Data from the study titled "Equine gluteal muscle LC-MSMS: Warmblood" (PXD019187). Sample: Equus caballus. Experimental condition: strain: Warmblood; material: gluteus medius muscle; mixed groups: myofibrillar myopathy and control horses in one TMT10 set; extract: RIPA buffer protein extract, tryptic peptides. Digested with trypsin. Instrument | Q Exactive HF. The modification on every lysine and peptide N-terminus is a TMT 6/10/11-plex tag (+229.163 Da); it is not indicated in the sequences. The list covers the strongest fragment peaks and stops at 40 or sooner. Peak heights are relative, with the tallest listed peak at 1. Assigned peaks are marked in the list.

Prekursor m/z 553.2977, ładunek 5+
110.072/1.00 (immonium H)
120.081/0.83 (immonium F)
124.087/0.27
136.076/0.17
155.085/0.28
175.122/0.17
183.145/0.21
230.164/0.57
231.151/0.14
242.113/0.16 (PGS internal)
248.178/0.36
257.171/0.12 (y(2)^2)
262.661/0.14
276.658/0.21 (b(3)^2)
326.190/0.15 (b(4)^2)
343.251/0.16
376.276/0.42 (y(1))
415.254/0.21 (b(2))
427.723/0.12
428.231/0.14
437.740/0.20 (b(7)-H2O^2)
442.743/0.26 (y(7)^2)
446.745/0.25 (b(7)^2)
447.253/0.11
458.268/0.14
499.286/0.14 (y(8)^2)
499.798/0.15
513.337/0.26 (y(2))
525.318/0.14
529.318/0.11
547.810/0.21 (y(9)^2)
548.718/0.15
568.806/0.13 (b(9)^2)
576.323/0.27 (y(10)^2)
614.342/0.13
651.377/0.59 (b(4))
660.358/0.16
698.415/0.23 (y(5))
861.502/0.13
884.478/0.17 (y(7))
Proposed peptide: GQHVPGSPFQFTVGPLGEGGAHK
Confidence: 0.99
Next best: none close
Mods: only the fixed ones | Molecular formula: C120[13C]8H194N32[15N]2O34 | Precursor error: -6.7 ppm | Explained intensity: 59% | Neutral mass: 2761.452 Da